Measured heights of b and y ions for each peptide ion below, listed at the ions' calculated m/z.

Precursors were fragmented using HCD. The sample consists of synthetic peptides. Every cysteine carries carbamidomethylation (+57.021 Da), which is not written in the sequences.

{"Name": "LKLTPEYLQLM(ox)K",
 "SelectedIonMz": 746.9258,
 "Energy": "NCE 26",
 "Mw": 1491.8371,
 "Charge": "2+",
 "mass_to_charge": [147.113, 242.186, 294.148, 355.270, 407.232, 456.318, 519.270, 535.291, 690.384, 811.438, 1037.534, 1138.581, 1199.703, 1251.665],
 "int": [30, 410, 100, 180, 30, 330, 110, 40, 130, 40, 1000, 330, 80, 540],
 "annotation": ["y1", "b2", "y2", "b3", "y3", "b4", "y8 2+", "y4", "y11 2+", "y6", "y8", "y9", "b10", "y10"]}

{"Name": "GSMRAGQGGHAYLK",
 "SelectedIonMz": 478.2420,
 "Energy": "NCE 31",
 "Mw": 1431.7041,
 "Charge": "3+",
 "mass_to_charge": [145.061, 147.113, 260.197, 280.634, 316.182, 344.692, 373.203, 423.260, 432.202, 470.214, 494.297, 503.239, 505.733, 560.261, 579.312, 587.265, 631.356, 643.807, 644.833, 688.320, 745.399, 802.362],
 "int": [100, 410, 130, 30, 120, 30, 80, 90, 40, 610, 240, 30, 1000, 160, 150, 660, 80, 190, 310, 140, 220, 230],
 "annotation": ["b2", "y1", "y2", "b6 2+", "y5 2+", "y6 2+", "y7 2+", "y3", "b4", "b10 2+", "y4", "b5", "b11 2+", "b6", "y11 2+", "b12 2+", "y5", "b13 2+", "y12 2+", "b7", "y7", "b9"]}

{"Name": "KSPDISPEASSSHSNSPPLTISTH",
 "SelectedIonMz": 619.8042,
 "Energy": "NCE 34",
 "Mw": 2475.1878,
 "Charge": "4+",
 "mass_to_charge": [129.066, 156.077, 157.097, 216.134, 257.124, 314.669, 344.156, 384.716, 427.716, 428.214, 433.243, 457.241, 463.235, 541.298, 558.288, 616.962, 628.330, 662.312, 671.372, 689.341, 705.828, 732.857, 754.361, 762.850, 768.425, 776.374, 783.372, 806.366, 811.892, 854.425, 865.478, 924.940, 925.463, 952.510],
 "int": [10, 1000, 50, 50, 130, 30, 310, 50, 20, 110, 210, 130, 20, 150, 340, 30, 210, 30, 110, 20, 20, 30, 60, 100, 250, 40, 40, 450, 60, 90, 120, 50, 60, 30],
 "annotation": ["y2 2+", "y1", "b3 2+", "b2", "y2", "b6 2+", "y3", "y7 2+", "b8 2+", "b4", "y8 2+", "y4", "b9 2+", "b5", "y5", "y18 3+", "b6", "b13 2+", "y6", "y13 2+", "b14 2+", "y14 2+", "y22 3+", "b15 2+", "y7", "y15 2+", "y23 3+", "b16 2+", "y16 2+", "b8", "y8", "y18 2+", "b9", "y9"]}

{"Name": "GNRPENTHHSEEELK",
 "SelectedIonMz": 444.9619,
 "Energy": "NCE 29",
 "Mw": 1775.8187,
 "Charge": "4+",
 "mass_to_charge": [147.113, 164.590, 172.072, 260.197, 277.638, 328.173, 334.659, 336.830, 367.682, 370.512, 377.508, 385.183, 389.239, 408.527, 420.522, 436.211, 453.712, 463.536, 483.892, 504.741, 506.550, 518.282, 522.242, 535.925, 544.245, 554.268, 555.265, 565.758, 573.940, 612.286, 630.279, 647.325, 668.311, 676.807, 694.801, 725.334, 734.357, 759.322, 769.359, 871.416, 906.418, 1008.474],
 "int": [620, 120, 130, 920, 50, 590, 50, 30, 80, 130, 20, 30, 120, 50, 90, 1000, 30, 130, 200, 660, 90, 420, 210, 730, 50, 360, 540, 130, 640, 460, 130, 130, 360, 120, 280, 150, 380, 310, 20, 320, 140, 30],
 "annotation": ["y1", "b3 2+", "b2", "y2", "b5 2+", "b3", "b6 2+", "y8 3+", "y6 2+", "y9 3+", "b10 3+", "b7 2+", "y3", "y10 3+", "b11 3+", "y7 2+", "b8 2+", "b12 3+", "y12 3+", "y8 2+", "b13 3+", "y4", "b9 2+", "y13 3+", "b14 3+", "b5", "y9 2+", "b10 2+", "y14 3+", "y10 2+", "b11 2+", "y5", "b6", "y11 2+", "b12 2+", "y12 2+", "y6", "b13 2+", "b7", "y7", "b8", "y8"]}